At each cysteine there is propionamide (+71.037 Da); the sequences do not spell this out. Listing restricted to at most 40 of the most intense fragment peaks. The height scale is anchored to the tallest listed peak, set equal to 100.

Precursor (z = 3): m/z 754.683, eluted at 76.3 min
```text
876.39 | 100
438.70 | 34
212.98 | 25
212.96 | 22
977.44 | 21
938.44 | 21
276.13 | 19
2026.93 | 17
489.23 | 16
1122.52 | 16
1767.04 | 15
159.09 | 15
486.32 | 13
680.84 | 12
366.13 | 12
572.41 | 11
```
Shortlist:
1. AGFVGAQFWSAYTPCDTQNK, probability 60%
Fragment ions: W immonium = 159.09, b3 = 276.13, y7^2 = 438.70, y8^2 = 489.23, y7 = 876.39, y8 = 977.44, b11 = 1122.52

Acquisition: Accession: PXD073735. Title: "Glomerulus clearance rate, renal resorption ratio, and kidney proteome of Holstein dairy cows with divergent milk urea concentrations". The sample originates from Bos taurus. Protease: trypsin. Instrument of acquisition: Q Exactive HF.